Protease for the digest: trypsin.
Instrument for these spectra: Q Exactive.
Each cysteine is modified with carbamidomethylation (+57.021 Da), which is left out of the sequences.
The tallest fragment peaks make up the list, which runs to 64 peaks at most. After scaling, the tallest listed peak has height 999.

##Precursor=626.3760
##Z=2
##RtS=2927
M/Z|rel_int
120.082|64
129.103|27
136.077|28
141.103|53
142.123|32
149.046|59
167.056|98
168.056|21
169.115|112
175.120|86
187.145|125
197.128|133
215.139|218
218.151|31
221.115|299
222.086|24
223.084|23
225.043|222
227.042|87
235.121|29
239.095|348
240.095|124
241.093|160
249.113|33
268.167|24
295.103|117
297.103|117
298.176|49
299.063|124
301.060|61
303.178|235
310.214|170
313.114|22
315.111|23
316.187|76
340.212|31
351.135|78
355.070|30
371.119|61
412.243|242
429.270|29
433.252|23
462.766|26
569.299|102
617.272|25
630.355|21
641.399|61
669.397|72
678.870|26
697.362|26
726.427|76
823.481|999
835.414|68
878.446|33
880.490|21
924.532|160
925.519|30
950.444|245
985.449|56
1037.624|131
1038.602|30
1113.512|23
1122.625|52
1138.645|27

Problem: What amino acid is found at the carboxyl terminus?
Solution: R, arginine.

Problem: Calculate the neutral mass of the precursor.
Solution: The calculation (m/z − 1.00728) × 2 returns 1250.737 Da.

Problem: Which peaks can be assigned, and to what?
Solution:
- 175.120: y1
- 187.145: a2
- 197.128: b2-H2O
- 215.139: b2
- 298.176: internal TLT-H2O
- 310.214: b3-H2O
- 316.187: internal TLT
- 412.243: y8++
- 429.270: b4
- 462.766: y9++
- 669.397: y6
- 726.427: y7
- 823.481: y8
- 924.532: y9
- 1037.624: y10
- 1138.645: y11

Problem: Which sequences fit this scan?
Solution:
* ITLTPGGPQLVR [high, 99%]

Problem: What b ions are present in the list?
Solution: b2 and b4.

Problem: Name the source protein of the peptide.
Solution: Phosphoserine phosphatase (serB, Q57CB6), residues 93 to 104.